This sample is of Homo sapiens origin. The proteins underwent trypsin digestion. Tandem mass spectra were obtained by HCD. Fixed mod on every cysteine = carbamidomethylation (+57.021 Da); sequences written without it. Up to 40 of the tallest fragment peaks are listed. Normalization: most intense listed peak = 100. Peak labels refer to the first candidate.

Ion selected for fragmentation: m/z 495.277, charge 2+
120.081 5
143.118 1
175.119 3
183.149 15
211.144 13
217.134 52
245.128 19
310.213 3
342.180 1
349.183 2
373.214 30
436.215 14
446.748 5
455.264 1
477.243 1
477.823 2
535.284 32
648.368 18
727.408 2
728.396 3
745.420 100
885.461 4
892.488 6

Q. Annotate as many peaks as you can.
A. F immonium at 120.081, y1 at 175.119, int(PL-CO) at 183.149, int(PL) at 211.144, a2 at 217.134, b2 at 245.128, int(PLV) at 310.213, b3 at 342.180, y3 at 349.183, y7++ at 373.214, y4 at 436.215, y8++ at 446.748, b4 at 455.264, y5 at 535.284, y6 at 648.368, y7-H2O at 727.408, b7 at 728.396, y7 at 745.420, y8 at 892.488

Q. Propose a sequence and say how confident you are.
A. PFPLVSSSR
Posterior probability: 0.99
Could also be: n/a

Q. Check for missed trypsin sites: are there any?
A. No missed cleavages.

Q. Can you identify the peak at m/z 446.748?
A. At m/z 446.748: y8++, corresponding to the last 8 residues (FPLVSSSR), charge 2+.

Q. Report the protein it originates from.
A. Rho guanine nucleotide exchange factor 26 (ARHGEF26, Q96DR7), residues 646 to 654.

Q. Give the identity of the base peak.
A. At m/z 745.420: y7, corresponding to the last 7 residues (PLVSSSR), charge 1+.